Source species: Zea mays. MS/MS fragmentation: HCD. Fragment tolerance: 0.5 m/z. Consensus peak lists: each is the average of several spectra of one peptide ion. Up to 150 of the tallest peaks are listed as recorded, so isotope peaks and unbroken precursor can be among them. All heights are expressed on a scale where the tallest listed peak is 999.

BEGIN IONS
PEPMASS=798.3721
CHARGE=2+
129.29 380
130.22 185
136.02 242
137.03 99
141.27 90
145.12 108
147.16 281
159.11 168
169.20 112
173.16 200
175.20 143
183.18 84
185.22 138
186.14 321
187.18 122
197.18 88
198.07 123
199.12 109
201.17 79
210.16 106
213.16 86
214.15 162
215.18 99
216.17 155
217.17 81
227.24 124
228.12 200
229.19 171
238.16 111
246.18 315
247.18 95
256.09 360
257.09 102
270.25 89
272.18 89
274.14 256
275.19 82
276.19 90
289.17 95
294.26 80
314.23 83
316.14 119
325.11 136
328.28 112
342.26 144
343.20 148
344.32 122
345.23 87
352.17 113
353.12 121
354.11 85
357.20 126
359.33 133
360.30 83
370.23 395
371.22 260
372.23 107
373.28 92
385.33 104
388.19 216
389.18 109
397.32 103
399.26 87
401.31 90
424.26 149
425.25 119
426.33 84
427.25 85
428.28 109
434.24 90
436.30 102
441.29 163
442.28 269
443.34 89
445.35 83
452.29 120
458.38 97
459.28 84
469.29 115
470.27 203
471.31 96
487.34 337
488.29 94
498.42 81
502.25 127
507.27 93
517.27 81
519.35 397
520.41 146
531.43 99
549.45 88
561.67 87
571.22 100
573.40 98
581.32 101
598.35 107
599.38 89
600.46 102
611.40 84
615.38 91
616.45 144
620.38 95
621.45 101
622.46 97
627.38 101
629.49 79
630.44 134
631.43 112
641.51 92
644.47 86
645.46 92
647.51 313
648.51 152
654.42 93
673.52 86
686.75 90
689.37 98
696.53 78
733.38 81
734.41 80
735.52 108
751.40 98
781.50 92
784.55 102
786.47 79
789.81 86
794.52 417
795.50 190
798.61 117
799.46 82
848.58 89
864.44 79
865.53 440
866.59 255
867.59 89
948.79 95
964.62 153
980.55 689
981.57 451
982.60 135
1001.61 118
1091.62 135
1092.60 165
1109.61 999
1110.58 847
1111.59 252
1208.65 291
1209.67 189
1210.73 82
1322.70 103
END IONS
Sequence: DGTNVEDAFQC(+57.02)IVK
Conf.: 99%
Alternatives: none found
Modified residues: carbamidomethylation on C11
Chemical formula: C67H106N18O25S
Explained intensity: 42%
Assignments:
- 1109.61: y9
- 1110.58: y9 iso1
- 980.55: y8
- 981.57: y8 iso1
- 865.53: y7
- 794.52: y6
- 519.35: y4
- 370.23: b4-18
- 256.09: b3-18
- 487.34: b5
- 246.18: a3 or y2
- 647.51: y5
- 1208.65: y10
- 147.16: y1
- 274.14: b3
- 866.59: y7 iso1
- 388.19: b4
- 470.27: b5-17
- 173.16: b2
- 795.50: y6 iso1
- 1209.67: y10 iso1
- 1092.60: y9-17
- 648.51: y5 iso1
- 520.41: y4 iso1
- 342.26: y3-17
- 1091.62: y9-18
- 359.33: y3
- 469.29: b5-18
- 145.12: a2
- 598.35: b6-18
- 1322.70: y11
- 488.29: b5 iso1
- 629.49: y5-18